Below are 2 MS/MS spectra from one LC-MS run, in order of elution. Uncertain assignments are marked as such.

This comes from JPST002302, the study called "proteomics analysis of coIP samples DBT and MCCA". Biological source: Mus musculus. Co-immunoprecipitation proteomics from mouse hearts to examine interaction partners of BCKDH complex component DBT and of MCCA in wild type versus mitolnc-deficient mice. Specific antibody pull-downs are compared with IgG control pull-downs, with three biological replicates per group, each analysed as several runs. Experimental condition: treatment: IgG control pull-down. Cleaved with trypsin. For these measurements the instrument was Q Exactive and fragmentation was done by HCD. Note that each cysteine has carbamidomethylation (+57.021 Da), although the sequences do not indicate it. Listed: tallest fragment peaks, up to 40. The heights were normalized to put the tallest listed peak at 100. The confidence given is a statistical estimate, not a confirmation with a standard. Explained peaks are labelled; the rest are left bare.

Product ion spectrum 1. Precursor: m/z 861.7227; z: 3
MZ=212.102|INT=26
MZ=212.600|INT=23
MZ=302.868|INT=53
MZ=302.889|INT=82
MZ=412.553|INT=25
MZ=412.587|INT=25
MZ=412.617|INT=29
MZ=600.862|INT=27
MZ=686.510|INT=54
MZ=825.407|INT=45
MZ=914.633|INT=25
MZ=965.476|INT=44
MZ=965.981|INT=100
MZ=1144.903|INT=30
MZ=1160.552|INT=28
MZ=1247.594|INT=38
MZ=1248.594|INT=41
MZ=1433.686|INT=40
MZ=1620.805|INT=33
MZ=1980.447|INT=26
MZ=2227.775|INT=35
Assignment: unidentified

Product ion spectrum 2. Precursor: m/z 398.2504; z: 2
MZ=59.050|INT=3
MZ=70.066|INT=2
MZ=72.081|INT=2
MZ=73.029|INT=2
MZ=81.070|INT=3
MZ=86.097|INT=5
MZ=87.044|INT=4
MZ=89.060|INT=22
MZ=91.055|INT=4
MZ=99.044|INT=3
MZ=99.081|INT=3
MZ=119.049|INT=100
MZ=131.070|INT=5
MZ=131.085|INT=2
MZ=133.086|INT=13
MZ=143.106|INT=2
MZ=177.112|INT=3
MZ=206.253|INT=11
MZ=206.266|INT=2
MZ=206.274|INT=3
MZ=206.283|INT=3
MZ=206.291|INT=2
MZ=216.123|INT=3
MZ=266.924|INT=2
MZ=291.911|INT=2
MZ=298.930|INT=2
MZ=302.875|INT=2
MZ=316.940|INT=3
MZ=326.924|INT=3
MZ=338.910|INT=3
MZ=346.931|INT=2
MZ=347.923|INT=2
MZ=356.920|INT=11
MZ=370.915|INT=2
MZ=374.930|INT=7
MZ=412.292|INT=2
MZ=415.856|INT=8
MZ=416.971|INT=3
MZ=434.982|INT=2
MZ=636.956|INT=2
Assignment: none found